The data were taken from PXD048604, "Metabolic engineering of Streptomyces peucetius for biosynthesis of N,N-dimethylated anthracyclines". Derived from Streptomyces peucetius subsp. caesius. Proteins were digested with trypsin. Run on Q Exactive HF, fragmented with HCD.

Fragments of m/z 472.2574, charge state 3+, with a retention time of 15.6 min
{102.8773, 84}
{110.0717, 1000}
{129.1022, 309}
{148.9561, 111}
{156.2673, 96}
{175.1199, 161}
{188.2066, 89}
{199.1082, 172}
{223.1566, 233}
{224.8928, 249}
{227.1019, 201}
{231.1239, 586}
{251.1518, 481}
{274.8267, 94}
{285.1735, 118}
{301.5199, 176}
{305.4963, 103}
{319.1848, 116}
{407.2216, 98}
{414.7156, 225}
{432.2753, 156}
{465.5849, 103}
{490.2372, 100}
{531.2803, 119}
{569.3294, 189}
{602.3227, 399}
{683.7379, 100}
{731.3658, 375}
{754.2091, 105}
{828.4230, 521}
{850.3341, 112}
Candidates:
1. HLAKHPEAVQER, 99%
PTMs: none
Chemical formula: C61H99N21O18
Precursor error: +1.9 ppm
Matched intensity: 64%
Bond coverage: 6 of 11
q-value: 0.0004
Order not fixed by the main ion series: H1-L2, A3-H5, V9-E11
Matched peaks: imm. H = 110.07, y1 = 175.12, internal-PE-CO = 199.11, a2 = 223.16, internal-PE = 227.10, b2 = 251.15, b5-H2O++ = 285.17, b7++ = 407.22, y7++ = 414.72, b4-H2O = 432.28, y4 = 531.28, b5-H2O = 569.33, y5 = 602.32, y6 = 731.37, y7 = 828.42